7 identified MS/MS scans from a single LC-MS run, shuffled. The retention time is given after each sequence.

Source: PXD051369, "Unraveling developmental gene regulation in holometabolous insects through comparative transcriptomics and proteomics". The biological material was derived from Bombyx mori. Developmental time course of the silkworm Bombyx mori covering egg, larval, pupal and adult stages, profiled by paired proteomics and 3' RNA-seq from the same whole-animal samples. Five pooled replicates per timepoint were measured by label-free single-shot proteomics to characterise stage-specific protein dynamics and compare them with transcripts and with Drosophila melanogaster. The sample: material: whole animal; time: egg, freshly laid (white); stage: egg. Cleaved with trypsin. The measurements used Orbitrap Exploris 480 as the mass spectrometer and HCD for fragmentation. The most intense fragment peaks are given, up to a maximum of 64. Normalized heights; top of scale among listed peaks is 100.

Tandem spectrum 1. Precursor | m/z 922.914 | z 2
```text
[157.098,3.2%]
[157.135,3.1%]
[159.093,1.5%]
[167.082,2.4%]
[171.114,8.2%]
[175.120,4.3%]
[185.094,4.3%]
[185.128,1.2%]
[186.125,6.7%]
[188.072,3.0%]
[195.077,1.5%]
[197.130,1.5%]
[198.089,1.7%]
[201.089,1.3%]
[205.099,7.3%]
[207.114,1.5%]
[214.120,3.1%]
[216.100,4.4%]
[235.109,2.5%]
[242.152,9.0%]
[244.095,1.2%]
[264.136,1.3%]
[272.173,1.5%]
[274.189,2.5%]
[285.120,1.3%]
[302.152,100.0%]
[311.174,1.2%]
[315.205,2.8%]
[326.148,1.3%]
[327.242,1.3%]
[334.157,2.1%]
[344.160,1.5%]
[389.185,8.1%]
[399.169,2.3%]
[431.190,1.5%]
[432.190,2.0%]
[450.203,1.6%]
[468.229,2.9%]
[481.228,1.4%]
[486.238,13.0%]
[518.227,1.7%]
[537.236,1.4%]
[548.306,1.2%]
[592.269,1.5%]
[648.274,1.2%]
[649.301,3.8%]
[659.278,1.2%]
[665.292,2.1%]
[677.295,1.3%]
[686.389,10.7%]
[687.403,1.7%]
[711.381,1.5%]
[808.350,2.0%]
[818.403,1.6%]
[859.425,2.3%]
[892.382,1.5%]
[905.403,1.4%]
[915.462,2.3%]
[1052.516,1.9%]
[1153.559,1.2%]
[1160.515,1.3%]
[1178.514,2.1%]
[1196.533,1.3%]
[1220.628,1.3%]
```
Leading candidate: FSSQSQSTGGQTYPSPW (confident)
Peak assignments: 302.152 y2 | 486.238 y4 | 389.185 y3 | 205.099 y1 | 216.100 SQ internal | 185.094 PS internal | 649.301 y5 | 157.098 PS-CO internal | 468.229 y4-H2O | 235.109 b2 | 167.082 PS-H2O internal | 1178.514 b12-H2O | 665.292 b6 | 432.190 b4-H2O | 198.089 SQ-H2O internal | 450.203 b4 | 892.382 b9-H2O | 207.114 a2 | 344.160 QSQ internal | 431.190 SQSQ internal | 159.093 imm. W | 537.236 b5 | 326.148 QSQ-H2O internal | 1196.533 b12 | 648.274 b6-NH3
Eluted at 86.6 min

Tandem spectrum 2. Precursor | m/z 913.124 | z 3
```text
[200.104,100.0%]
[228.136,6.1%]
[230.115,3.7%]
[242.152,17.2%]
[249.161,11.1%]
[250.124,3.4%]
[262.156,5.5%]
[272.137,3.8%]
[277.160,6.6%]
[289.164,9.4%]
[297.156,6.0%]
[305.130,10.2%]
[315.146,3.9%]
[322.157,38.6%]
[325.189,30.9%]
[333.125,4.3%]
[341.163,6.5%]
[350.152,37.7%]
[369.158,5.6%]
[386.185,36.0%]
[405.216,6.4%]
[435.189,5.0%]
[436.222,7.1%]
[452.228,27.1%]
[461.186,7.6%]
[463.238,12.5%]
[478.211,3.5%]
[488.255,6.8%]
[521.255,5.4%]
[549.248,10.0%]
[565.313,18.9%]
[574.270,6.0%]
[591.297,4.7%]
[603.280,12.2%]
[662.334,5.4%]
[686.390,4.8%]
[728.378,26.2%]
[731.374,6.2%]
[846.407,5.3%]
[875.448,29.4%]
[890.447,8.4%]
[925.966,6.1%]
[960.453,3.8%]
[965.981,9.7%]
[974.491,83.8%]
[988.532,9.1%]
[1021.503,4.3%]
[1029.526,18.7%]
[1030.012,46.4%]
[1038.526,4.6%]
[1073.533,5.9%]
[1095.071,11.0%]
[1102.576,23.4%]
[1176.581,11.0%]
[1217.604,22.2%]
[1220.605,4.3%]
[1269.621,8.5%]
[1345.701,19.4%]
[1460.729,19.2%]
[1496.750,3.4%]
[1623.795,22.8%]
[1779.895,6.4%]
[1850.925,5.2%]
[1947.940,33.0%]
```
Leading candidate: AQWYLQPAK(fo)YDKDNLFYIYNR (probable)
Peak assignments: 200.104 b2 | 974.491 y15 2+ | 1030.012 y16-NH3 2+ | 322.157 WY-CO internal | 350.152 WY internal | 386.185 b3 | 325.189 PAK(fo) internal | 875.448 y6 | 452.228 y3 | 728.378 y5 | 1102.576 y8 | 1623.795 y12 | 1217.604 y9 | 1345.701 y10 | 1460.729 y11 | 565.313 y4 | 242.152 LQ internal | 463.238 WYL internal | 603.280 PAK(fo)YD internal | 1095.071 y17 2+ | 549.248 b4 | 965.981 y15-NH3 2+ | 289.164 y2 | 988.532 y7 | 890.447 y13 2+ | 488.255 PAK(fo)Y internal | 405.216 YLQ internal | 1779.895 y13 | 731.374 PAK(fo)YDK internal | 228.136 AK(fo) internal | 925.966 y14 2+ | 297.156 QPA internal | 369.158 b3-NH3 | 662.334 b5 | 521.255 a4 | 1850.925 y14 | 435.189 K(fo)YD internal | 591.297 QWYL internal | 1038.526 y16 2+ | 315.146 QW internal | 272.137 y2-NH3 | 478.211 QWY internal
Eluted at 109.2 min

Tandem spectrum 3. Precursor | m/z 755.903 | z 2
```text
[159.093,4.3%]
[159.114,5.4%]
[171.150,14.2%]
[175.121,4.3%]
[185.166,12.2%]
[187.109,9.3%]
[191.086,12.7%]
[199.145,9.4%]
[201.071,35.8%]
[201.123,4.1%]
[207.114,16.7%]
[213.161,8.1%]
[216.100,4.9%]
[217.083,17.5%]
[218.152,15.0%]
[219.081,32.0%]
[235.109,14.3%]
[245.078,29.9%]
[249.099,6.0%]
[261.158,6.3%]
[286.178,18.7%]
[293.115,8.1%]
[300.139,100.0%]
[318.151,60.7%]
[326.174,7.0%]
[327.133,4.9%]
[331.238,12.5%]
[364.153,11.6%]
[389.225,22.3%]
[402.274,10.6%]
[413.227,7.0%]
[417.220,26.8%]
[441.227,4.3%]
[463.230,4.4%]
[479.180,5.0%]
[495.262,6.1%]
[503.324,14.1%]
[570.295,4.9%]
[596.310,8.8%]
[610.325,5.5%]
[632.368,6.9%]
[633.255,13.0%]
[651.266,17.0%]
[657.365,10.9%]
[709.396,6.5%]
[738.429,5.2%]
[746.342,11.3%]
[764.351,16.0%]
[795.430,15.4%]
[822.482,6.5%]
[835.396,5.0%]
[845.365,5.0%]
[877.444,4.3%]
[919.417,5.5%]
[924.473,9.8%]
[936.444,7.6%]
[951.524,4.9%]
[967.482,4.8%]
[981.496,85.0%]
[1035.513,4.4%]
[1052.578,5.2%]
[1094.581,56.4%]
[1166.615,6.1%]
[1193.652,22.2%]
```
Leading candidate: MSVVIGEYETAIAK (confident)
Peak assignments: 300.139 b3-H2O | 981.496 y9 | 318.151 b3 | 1094.581 y10 | 201.071 b2-H2O | 219.081 b2 | 417.220 b4 | 389.225 a4 | 1193.652 y11 | 286.178 SVV internal | 795.430 y7 | 218.152 y2 | 171.150 VV-CO internal | 503.324 y5 | 191.086 a2 | 331.238 y3 | 185.166 VI-CO internal | 402.274 y4 | 924.473 y8 | 199.145 VV internal | 187.109 SV internal | 213.161 VI internal | 293.115 EY internal | 632.368 y6 | 159.114 SV-CO internal | 479.180 GEYE internal | 201.123 y2-NH3
Eluted at 93.2 min

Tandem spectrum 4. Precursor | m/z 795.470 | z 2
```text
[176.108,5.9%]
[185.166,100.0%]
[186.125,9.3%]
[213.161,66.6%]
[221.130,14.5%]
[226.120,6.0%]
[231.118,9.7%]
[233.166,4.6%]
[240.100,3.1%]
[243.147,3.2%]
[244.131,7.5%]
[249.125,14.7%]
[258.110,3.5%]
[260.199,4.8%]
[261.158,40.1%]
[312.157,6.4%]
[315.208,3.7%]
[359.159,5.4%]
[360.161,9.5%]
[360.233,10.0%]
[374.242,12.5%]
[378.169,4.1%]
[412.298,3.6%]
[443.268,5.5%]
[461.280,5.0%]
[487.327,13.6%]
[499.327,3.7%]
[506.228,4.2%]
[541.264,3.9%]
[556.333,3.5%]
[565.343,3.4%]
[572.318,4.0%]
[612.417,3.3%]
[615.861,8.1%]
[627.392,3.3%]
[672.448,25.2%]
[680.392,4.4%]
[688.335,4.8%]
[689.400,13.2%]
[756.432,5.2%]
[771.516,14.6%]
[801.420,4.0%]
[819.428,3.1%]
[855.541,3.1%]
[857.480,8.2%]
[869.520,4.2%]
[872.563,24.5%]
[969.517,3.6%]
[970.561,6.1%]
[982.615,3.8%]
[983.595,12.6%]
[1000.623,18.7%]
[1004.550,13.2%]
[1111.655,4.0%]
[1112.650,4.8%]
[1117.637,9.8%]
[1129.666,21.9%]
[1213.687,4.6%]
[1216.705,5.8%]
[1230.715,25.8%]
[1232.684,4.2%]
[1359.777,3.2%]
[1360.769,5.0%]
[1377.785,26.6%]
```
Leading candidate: VIFTEQTVK(cam)LINK (probable)
Peak assignments: 185.166 a2 | 213.161 b2 | 261.158 y2 | 1377.785 y11 | 1230.715 y10 | 672.448 y5 | 872.563 y7 | 1129.666 y9 | 1000.623 y8 | 249.125 FT internal | 771.516 y6 | 221.130 FT-CO internal | 487.327 y4 | 689.400 y11 2+ | 983.595 y8-NH3 | 374.242 y3 | 360.233 b3 | 360.161 FTE-H2O internal | 615.861 y10 2+ | 244.131 y2-NH3 | 1216.705 b10 | 443.268 b4-H2O | 359.159 TEQ internal | 461.280 b4 | 1360.769 y11-NH3 | 1112.650 y9-NH3 | 1213.687 y10-NH3 | 680.392 y11-H2O 2+ | 506.228 FTEQ internal | 378.169 FTE internal | 572.318 b5-H2O | 801.420 b7-H2O | 1111.655 y9-H2O | 982.615 y8-H2O | 499.327 TVK(cam)L internal | 412.298 K(cam)LI internal | 258.110 EQ internal | 556.333 y9-H2O 2+ | 565.343 y9 2+ | 243.147 y2-H2O | 1359.777 y11-H2O | 240.100 EQ-H2O internal | 855.541 y7-NH3 | 819.428 b7
Eluted at 82.2 min

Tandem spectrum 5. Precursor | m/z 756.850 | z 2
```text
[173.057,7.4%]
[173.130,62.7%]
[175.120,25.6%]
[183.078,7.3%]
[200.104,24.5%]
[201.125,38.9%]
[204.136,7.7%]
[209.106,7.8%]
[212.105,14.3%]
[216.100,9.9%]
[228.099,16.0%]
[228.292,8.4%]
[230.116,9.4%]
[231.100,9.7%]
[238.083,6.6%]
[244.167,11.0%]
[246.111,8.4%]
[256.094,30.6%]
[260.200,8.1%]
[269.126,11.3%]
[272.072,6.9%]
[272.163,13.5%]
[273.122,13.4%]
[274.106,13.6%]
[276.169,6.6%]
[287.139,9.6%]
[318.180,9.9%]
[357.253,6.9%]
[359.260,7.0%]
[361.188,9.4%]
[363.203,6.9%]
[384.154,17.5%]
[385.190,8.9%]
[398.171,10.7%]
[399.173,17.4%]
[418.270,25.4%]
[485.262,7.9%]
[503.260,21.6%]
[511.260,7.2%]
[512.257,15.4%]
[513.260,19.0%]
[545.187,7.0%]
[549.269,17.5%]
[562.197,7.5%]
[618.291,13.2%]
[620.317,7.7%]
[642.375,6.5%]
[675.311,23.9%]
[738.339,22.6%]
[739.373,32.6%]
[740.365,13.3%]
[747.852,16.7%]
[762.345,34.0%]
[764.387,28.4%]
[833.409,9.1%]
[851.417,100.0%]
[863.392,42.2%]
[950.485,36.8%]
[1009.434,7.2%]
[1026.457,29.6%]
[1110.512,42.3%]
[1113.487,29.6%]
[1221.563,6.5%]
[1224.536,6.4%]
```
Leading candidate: SIAQSYTSGN(deam)GQNGK (confident)
Peak assignments: 173.130 a2 | 863.392 y9 | 201.125 b2 | 762.345 y8 | 1113.487 y11 | 1026.457 y10 | 675.311 y7 | 503.260 y5 | 747.852 precursor-H2O 2+ | 228.099 TSG-H2O internal | 272.163 b3 | 618.291 y6 | 269.126 AQS-H2O internal | 244.167 a3 | 318.180 y3 | 287.139 AQS internal | 246.111 TSG internal | 204.136 y2 | 1009.434 y10-NH3
Eluted at 34.1 min

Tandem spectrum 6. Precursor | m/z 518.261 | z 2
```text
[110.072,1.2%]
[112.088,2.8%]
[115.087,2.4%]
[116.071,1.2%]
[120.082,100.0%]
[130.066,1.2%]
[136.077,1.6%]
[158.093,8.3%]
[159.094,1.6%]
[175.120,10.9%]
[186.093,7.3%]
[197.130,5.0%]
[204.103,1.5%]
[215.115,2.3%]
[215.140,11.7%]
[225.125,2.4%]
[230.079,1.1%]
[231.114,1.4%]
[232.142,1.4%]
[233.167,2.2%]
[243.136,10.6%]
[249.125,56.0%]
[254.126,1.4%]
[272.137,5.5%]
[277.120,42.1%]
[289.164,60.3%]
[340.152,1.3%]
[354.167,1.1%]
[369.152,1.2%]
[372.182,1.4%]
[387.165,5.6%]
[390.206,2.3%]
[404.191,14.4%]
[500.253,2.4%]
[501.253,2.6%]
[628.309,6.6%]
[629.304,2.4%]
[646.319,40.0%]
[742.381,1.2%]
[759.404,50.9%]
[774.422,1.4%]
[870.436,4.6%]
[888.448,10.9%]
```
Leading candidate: FEIEIDGGR (confident)
Peak assignments: 120.082 imm. F | 289.164 y3 | 249.125 a2 | 759.404 y7 | 277.120 b2 | 646.319 y6 | 404.191 y4 | 215.140 EI-CO internal | 888.448 y8 | 175.120 y1 | 243.136 EI internal | 158.093 y1-NH3 | 628.309 y6-H2O | 387.165 y4-NH3 | 272.137 y3-NH3 | 870.436 y8-H2O | 112.088 imm. R-NH3 | 225.125 EI-H2O internal | 500.253 y5-NH3 | 390.206 b3 | 215.115 y2-NH3 | 232.142 y2 | 372.182 EIE internal | 742.381 y7-NH3 | 230.079 DGG internal | 354.167 EIE-H2O internal
Eluted at 84.0 min

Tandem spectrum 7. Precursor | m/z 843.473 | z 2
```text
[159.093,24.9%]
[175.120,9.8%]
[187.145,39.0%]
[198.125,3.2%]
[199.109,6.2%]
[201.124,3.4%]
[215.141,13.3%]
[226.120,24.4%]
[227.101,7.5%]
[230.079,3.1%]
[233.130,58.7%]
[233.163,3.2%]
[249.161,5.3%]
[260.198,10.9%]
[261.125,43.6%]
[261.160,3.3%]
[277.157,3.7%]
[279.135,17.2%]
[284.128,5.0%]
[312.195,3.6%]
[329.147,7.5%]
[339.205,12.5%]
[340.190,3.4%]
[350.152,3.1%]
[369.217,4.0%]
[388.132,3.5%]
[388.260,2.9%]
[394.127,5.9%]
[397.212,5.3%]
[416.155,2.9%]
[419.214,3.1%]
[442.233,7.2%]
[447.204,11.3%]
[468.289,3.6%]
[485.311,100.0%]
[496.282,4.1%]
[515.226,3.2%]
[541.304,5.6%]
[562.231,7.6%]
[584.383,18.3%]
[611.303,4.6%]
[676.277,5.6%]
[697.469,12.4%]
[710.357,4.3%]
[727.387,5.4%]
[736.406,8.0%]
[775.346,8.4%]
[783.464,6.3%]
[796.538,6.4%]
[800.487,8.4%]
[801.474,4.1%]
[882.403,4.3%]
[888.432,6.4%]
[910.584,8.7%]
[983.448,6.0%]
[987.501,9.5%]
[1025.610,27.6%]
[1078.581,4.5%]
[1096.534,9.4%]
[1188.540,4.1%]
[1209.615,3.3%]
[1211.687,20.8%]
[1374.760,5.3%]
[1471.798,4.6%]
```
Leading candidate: TLPYWN(deam)NVIVPQIK (probable)
Peak assignments: 485.311 y4 | 233.130 PY-CO internal | 261.125 PY internal | 187.145 a2 | 1025.610 y9 | 159.093 imm. W | 226.120 PQ internal | 1211.687 y10 | 584.383 y5 | 215.141 b2 | 339.205 PQI internal | 697.469 y6 | 447.204 PYW internal | 260.198 y2 | 910.584 y8 | 775.346 PYWN(deam)NV internal | 736.406 y12 2+ | 329.147 N(deam)NV internal | 442.233 N(deam)NVI internal | 796.538 y7 | 676.277 PYWN(deam)N internal | 1374.760 y11 | 1471.798 y12 | 312.195 b3 | 468.289 y4-NH3 | 515.226 WN(deam)NV internal | 198.125 PQ-CO internal | 350.152 YW internal | 230.079 N(deam)N internal | 388.260 y3
Eluted at 110.7 min